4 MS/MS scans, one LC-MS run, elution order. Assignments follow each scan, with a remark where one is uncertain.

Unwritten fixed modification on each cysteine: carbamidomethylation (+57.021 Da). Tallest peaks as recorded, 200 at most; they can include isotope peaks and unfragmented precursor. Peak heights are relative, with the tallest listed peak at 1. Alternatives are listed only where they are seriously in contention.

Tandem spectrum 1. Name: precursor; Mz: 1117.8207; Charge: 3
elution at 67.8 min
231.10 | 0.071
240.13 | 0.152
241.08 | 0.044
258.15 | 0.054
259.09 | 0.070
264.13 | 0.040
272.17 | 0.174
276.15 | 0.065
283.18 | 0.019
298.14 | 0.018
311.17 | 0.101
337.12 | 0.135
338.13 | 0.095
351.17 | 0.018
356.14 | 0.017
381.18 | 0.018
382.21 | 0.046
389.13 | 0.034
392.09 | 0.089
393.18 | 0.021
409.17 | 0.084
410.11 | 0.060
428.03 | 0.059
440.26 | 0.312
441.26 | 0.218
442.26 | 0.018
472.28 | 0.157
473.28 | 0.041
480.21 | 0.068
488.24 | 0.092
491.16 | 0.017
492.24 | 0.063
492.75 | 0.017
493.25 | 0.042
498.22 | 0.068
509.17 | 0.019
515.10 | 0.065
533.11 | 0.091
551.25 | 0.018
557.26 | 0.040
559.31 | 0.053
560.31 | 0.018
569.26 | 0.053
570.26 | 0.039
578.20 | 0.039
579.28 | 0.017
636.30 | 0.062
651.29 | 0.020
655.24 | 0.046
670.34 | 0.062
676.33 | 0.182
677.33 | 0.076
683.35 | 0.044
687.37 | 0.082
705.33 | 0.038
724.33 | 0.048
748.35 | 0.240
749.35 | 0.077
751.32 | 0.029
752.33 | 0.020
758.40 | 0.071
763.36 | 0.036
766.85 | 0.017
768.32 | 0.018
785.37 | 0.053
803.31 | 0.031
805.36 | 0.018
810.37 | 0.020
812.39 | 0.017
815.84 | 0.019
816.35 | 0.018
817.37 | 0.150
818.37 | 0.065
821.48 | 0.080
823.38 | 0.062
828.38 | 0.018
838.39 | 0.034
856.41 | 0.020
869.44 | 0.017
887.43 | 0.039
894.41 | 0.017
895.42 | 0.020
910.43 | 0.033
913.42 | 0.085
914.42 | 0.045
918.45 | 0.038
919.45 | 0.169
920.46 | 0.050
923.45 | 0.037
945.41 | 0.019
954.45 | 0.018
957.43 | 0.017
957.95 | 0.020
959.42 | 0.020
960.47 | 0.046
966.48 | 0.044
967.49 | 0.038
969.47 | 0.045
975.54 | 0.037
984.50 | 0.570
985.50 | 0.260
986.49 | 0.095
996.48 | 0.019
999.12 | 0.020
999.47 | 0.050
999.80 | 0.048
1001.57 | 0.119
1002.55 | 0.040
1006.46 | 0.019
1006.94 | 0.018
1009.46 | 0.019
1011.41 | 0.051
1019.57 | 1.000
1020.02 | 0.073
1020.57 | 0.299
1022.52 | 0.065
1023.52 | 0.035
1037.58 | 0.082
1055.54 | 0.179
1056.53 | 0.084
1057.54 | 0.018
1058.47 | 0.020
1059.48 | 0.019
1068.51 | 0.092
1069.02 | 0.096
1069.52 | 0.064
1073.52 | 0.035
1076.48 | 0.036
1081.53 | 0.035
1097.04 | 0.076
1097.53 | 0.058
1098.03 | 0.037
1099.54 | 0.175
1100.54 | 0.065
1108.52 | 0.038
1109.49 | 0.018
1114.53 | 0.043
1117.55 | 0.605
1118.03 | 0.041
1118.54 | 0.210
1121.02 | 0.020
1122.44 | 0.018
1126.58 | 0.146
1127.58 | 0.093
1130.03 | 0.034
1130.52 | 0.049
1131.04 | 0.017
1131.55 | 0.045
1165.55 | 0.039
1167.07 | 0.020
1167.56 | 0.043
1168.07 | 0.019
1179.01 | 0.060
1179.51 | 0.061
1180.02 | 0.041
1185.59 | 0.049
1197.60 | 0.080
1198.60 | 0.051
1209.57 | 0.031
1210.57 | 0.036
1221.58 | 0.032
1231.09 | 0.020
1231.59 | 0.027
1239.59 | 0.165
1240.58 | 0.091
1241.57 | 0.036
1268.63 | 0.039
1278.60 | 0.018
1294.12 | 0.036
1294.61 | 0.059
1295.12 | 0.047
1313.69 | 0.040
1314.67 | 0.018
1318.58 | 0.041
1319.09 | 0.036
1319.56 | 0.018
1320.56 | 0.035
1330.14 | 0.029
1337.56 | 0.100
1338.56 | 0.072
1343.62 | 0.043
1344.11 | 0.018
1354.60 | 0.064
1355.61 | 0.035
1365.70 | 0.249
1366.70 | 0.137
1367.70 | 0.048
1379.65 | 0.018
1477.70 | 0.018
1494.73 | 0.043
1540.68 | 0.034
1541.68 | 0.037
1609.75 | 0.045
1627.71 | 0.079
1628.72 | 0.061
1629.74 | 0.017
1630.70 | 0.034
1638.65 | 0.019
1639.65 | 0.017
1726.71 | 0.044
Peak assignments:
276.15 → y2
472.28 → y4
559.31 → y5
687.37 → y7
758.40 → y8
887.43 → y9
984.50 → y10
492.75 → y10++
1055.54 → y11
1126.58 → y12
1197.60 → y13
1268.63 → y14
1365.70 → y15
683.35 → y15++
1494.73 → y16
1609.75 → y17
869.44 → y18++
969.47 → y20++
1097.04 → y23++
259.09 → b2
356.14 → b3
498.22 → b5
569.26 → b6
258.15 → y2-H2O
670.34 → y7-NH3
966.48 → y10-H2O
1477.70 → y16-NH3
960.47 → y20-H2O++
996.48 → y21-NH3++
1131.55 → y24-H3PO4++
1167.07 → y25-H3PO4++
1231.09 → y27-H3PO4++
1354.60 → y28-H2O++
241.08 → b2-H2O
338.13 → b3-H2O
409.17 → b4-H2O
480.21 → b5-H2O
551.25 → b6-H2O
894.41 → b11-H3PO4
231.10 → a2
240.13 → int. PAA
298.14 → int. EPA
311.17 → int. PAAA
382.21 → int. PAAAA
473.28 → y4 isotope
560.31 → y5 isotope
570.26 → b6 isotope
967.49 → y10-H2O isotope
985.50 → y10 isotope
1056.53 → y11 isotope
1057.54 → y11 2nd isotope
1097.53 → y23++ isotope
1098.03 → y23++ 2nd isotope
1127.58 → y12 isotope
1167.56 → y25-H3PO4++ isotope
1168.07 → y25-H3PO4++ 2nd isotope
1198.60 → y13 isotope
1231.59 → y27-H3PO4++ isotope
1366.70 → y15 isotope
1367.70 → y15 2nd isotope
Possible identities:
1. EEPAAAGS[Phospho]GAAS[Phospho]PSAAEKDEPAAAAPEAGASPVEK 98%
Modified residues: phosphorylation on S8 and phosphorylation on S12
Intensity explained: 32%
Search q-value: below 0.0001
Taxon: Macaca mulatta

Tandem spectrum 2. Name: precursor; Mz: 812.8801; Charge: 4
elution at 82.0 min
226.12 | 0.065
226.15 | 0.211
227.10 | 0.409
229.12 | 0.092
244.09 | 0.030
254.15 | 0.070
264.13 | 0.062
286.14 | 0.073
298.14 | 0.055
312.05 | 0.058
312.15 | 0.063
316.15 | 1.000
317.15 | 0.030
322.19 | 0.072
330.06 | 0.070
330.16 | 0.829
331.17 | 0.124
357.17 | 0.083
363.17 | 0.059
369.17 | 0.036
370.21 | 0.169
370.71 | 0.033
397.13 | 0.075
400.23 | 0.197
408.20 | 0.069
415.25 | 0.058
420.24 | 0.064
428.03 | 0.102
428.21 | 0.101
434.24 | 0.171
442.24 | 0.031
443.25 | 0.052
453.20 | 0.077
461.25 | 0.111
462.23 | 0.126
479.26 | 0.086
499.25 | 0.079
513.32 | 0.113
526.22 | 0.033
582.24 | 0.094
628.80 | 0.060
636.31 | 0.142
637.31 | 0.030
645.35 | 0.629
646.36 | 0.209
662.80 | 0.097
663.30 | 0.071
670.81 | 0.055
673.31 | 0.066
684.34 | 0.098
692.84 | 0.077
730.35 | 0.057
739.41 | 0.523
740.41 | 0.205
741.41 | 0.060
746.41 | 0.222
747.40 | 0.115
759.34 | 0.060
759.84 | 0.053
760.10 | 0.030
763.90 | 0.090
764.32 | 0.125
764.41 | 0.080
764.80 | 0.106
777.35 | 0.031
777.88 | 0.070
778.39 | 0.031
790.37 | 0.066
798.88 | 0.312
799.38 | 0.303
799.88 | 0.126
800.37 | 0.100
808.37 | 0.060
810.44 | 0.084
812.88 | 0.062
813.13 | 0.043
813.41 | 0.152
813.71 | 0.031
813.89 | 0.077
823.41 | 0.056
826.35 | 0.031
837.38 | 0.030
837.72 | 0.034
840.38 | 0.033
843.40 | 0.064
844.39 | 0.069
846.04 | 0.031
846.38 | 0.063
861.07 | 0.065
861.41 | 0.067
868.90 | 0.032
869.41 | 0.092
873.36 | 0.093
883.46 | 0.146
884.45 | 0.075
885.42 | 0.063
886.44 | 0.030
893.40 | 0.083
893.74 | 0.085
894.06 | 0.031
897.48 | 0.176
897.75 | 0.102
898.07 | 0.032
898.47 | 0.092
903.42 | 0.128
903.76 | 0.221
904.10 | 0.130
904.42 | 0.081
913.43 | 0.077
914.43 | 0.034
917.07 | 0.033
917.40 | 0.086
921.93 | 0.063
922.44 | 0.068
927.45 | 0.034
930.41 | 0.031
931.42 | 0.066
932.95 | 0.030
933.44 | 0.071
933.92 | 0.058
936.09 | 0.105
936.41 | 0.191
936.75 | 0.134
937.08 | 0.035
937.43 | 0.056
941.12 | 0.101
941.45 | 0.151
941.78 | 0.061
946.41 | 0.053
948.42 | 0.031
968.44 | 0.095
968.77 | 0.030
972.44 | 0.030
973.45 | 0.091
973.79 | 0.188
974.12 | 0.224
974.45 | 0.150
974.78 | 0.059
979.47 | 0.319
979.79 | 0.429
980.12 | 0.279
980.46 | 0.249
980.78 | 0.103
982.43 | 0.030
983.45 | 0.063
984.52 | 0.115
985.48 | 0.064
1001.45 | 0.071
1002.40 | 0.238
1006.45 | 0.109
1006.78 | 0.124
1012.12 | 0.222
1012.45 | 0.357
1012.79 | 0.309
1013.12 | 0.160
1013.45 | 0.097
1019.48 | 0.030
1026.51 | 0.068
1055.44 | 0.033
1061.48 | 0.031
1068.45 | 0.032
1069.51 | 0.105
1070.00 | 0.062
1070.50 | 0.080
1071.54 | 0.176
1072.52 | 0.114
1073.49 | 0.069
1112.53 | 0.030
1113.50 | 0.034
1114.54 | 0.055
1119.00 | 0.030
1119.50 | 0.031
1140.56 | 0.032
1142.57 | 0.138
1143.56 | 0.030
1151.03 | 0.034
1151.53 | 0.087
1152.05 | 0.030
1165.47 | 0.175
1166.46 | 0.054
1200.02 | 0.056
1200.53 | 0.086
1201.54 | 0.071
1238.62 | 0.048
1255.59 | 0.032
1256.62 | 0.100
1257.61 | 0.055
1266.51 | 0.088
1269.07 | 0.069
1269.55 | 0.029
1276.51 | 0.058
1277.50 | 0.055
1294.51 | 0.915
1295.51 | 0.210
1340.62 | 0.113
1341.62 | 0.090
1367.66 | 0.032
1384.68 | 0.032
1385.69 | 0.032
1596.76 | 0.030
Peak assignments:
420.24 → y4
645.35 → y6
746.41 → y7
883.46 → y8
442.24 → y8++
984.52 → y9
1071.54 → y10
1142.57 → y11
1256.62 → y12
1384.68 → y13
692.84 → y13++
462.23 → y13+++
1596.76 → y15
798.88 → y15++
1200.02 → y22++
846.04 → y23+++
893.40 → y25+++
917.07 → y26+++
936.09 → y27+++
973.79 → y28+++
1012.12 → y29+++
759.34 → y29++++
330.16 → b3
443.25 → b4
1114.54 → b11
1238.62 → y12-H2O
1367.66 → y13-NH3
684.34 → y13-NH3++
790.37 → y15-NH3++
873.36 → y16-H2O++
868.90 → y17-H3PO4++
932.95 → y18-H3PO4++
973.45 → y18-NH3++
1069.51 → y21-H3PO4++
1151.03 → y22-H3PO4++
312.15 → b3-H2O
777.88 → b16-H3PO4++
415.25 → a4
808.37 → precursor-H2O++++
812.88 → precursor++++
286.14 → int. DLG
357.17 → int. DLGA
499.25 → int. PQSSV
526.22 → int. PDQNA
331.17 → b3 isotope
646.36 → y6 isotope
778.39 → b16-H3PO4++ isotope
799.38 → y15++ isotope
799.88 → y15++ 2nd isotope
813.13 → precursor++++ isotope
846.38 → y23+++ isotope
893.74 → y25+++ isotope
894.06 → y25+++ 2nd isotope
917.40 → y26+++ isotope
974.12 → y28+++ isotope
974.45 → y28+++ 2nd isotope
974.78 → y28+++ 3rd isotope
1012.45 → y29+++ isotope
1012.79 → y29+++ 2nd isotope
1013.12 → y29+++ 3rd isotope
1151.53 → y22-H3PO4++ isotope
1200.53 → y22++ isotope
1385.69 → y13 isotope
Possible identities:
1. TIDLGAAAHYTGDKAS[Phospho]PDQNASTHTPQSSVK 70%
2. TIDLGAAAHYT[Phospho]GDKASPDQNASTHTPQSSVK 20%

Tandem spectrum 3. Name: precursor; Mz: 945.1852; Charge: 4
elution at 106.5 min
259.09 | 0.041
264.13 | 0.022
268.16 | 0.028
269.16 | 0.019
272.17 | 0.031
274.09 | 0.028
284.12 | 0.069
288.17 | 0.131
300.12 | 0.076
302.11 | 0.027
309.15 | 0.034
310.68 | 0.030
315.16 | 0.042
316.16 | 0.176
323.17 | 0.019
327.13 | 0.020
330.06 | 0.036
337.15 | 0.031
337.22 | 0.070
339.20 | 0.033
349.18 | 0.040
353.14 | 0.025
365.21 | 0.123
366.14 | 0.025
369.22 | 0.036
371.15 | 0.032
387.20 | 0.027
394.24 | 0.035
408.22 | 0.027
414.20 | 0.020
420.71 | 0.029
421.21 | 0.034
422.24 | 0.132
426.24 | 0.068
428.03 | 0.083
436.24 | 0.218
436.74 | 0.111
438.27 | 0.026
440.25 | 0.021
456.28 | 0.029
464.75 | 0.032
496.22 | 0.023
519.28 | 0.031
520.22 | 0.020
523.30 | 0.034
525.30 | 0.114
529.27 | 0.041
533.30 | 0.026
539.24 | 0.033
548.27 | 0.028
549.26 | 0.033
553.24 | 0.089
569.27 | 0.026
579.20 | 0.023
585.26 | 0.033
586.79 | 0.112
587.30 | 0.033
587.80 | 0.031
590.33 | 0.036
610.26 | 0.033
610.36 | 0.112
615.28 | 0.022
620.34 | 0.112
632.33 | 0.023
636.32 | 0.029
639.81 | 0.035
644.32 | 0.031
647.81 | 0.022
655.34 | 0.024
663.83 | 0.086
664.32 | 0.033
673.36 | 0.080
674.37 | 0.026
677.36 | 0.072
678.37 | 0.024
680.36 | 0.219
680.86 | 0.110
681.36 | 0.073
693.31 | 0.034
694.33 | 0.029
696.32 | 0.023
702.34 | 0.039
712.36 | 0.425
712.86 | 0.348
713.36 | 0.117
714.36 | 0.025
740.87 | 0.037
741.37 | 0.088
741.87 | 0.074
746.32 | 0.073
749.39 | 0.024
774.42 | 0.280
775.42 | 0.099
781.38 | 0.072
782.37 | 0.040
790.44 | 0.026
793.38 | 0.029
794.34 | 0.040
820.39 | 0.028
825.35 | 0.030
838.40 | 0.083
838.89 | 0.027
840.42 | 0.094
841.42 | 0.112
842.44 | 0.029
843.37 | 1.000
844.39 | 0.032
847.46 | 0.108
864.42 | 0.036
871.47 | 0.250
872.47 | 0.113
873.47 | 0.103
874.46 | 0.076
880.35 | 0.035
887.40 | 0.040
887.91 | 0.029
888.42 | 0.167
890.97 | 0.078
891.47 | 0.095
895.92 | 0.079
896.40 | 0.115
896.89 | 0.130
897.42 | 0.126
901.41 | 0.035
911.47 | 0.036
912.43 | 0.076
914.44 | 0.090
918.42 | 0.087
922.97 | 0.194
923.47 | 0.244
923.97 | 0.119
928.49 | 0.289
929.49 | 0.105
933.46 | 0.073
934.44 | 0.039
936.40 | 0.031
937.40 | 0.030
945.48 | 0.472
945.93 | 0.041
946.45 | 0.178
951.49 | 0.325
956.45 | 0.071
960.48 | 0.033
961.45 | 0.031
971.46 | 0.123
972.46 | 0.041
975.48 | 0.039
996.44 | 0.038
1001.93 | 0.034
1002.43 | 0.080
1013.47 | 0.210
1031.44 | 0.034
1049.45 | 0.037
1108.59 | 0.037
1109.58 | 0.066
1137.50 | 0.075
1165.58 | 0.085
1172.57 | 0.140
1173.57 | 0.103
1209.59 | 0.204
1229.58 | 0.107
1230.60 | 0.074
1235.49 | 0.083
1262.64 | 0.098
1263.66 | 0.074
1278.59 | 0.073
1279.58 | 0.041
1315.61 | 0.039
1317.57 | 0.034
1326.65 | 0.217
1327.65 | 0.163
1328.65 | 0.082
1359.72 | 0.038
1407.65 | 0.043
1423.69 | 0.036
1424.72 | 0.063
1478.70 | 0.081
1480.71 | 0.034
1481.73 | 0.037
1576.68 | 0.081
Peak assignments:
272.17 → y2
369.22 → y3
426.24 → y4
523.30 → y5
620.34 → y6
310.68 → y6++
677.36 → y7
774.42 → y8
871.47 → y9
436.24 → y9++
928.49 → y10
464.75 → y10++
1172.57 → y12
586.79 → y12++
1229.58 → y13
1326.65 → y14
663.83 → y14++
1423.69 → y15
712.36 → y15++
1480.71 → y16
740.87 → y16++
874.46 → y19++
922.97 → y20++
456.28 → b4
888.42 → b8
1315.61 → b12
911.47 → y10-NH3
1108.59 → y12-CH4SO
680.36 → y15-CH4SO++
842.44 → y19-CH4SO++
890.97 → y20-CH4SO++
914.44 → y20-NH3++
339.20 → b3-H2O
438.27 → b4-H2O
525.30 → b5-H3PO4
790.44 → b8-H3PO4
891.47 → b9-H3PO4
971.46 → b9-H2O
918.42 → b18-H3PO4++
268.16 → int. GPL
284.12 → int. PAD
302.11 → int. GPM[Oxidation]
309.15 → int. GPPG
327.13 → int. PDN
349.18 → int. PPGP
365.21 → int. PGPL
422.24 → int. PGPLG
496.22 → int. PPGPM[Oxidation]
519.28 → int. PGPLGP
533.30 → int. PAPGPL
553.24 → int. PPGPM[Oxidation]G
436.74 → y9++ isotope
587.30 → y12++ isotope
587.80 → y12++ 2nd isotope
678.37 → y7 isotope
680.86 → y15-CH4SO++ isotope
681.36 → y15-CH4SO++ 2nd isotope
712.86 → y15++ isotope
713.36 → y15++ 2nd isotope
775.42 → y8 isotope
923.47 → y20++ isotope
923.97 → y20++ 2nd isotope
929.49 → y10 isotope
972.46 → b9-H2O isotope
1173.57 → y12 isotope
1230.60 → y13 isotope
1327.65 → y14 isotope
1328.65 → y14 2nd isotope
Possible identities:
1. EKVVS[Phospho]PPATPDNPADS[Phospho]PAPGPLGPPGPM[Oxidation]GPPGPPGPPR 70%
2. EKVVS[Phospho]PPAT[Phospho]PDNPADSPAPGPLGPPGPM[Oxidation]GPPGPPGPPR 15%

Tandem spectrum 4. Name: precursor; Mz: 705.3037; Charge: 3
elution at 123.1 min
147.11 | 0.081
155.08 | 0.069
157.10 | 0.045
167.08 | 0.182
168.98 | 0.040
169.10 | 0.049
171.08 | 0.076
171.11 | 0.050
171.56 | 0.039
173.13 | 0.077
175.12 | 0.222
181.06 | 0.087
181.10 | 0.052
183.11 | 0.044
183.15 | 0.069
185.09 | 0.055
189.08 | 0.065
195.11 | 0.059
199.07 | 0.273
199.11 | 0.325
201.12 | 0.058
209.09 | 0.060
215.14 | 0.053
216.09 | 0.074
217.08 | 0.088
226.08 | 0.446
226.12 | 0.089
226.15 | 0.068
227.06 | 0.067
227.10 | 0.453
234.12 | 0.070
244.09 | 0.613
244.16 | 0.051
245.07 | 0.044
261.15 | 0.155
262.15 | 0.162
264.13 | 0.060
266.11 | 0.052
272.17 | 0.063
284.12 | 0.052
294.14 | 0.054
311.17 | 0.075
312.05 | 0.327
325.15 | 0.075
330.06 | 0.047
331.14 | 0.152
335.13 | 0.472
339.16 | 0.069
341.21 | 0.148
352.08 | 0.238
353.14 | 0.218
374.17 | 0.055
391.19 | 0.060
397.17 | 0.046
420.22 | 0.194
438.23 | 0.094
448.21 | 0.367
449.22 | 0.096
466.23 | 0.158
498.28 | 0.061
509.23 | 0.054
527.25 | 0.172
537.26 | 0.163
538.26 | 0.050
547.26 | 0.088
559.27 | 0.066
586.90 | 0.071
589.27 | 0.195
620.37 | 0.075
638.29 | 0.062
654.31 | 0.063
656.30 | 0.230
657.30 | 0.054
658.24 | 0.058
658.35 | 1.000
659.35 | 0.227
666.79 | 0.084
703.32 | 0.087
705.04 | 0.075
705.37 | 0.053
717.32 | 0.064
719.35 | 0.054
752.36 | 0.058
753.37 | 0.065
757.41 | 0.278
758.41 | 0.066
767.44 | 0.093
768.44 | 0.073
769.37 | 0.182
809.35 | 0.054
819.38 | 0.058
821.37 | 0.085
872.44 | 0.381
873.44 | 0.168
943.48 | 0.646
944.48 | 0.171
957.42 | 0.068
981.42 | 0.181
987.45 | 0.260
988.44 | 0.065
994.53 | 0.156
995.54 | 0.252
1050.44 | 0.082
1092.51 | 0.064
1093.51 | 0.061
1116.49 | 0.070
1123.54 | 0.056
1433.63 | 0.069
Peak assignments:
147.11 → y1
261.15 → y2
527.25 → y4
264.13 → y4++
656.30 → y5
769.37 → y6
987.45 → y8
1116.49 → y9
244.09 → b2
638.29 → y5-H2O
752.36 → y6-NH3
666.79 → y11-H3PO4++
1433.63 → y12-H3PO4
717.32 → y12-H3PO4++
226.08 → b2-H2O
227.06 → b2-NH3
339.16 → b3-H2O
216.09 → a2
374.17 → int. MIE
509.23 → int. IEHE
657.30 → y5 isotope
988.44 → y8 isotope
Possible identities:
1. ENLPETS[Phospho]FESMIEHENK 80%
2. ENLPET[Phospho]SFESMIEHENK 10%

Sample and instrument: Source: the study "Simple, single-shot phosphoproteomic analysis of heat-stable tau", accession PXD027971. Organisms in this study: Macaca mulatta and Rattus norvegicus. Experimental condition: material: dorsolateral prefrontal cortex; time: 25.3 years of age; age group: aged; extract: heat-stable fraction, TiO2 phosphopeptide enrichment. Proteins were proteolysed with trypsin. Data acquired on Q Exactive.